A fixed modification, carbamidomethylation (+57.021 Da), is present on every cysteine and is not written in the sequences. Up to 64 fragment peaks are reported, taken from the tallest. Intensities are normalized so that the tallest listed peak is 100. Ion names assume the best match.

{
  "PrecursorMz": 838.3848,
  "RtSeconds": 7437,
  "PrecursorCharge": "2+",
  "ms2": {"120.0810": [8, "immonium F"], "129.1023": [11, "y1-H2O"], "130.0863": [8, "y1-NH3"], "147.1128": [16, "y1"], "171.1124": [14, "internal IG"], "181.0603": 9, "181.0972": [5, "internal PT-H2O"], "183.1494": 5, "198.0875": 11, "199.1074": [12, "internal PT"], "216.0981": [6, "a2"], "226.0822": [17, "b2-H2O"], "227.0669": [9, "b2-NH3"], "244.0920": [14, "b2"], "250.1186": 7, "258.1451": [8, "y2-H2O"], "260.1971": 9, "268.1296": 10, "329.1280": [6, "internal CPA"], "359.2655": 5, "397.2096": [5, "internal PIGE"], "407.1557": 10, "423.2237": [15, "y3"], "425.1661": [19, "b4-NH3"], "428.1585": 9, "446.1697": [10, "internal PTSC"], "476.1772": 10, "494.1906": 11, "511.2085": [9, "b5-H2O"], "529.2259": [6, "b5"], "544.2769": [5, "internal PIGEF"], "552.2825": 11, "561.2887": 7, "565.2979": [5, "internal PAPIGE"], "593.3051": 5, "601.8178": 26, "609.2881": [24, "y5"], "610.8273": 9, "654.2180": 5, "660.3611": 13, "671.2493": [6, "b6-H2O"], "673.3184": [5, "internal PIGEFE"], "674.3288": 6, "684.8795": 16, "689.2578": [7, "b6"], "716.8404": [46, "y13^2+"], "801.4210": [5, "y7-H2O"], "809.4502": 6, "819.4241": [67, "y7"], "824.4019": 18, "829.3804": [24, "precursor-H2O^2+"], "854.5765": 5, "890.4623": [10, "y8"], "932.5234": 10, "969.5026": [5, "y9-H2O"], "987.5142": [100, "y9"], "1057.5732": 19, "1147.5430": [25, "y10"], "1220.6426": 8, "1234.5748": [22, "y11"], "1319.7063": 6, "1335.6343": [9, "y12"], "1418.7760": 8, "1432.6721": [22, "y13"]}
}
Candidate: QDPTSCPAPIGEFEK 99%
Modifications: only the fixed ones
Calculated monoisotopic mass: 1674.7559 Da
Error: -0.5 ppm
Intensity explained: 68%
Bonds covered: 10 of 14
Precursor neutral mass: 1674.755 Da
Order taken from the database: Q1-D2, P9-I10, G11-E12, F13-E14

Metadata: The sample comes from Homo sapiens. Sample details: material: peripheral blood mononuclear cell nuclear extract; treatment: none (nuclear proteome); extract: nuclear extract, FASP digest; method: label-free, UPS2 spike-in. Peptide fragmentation: HCD.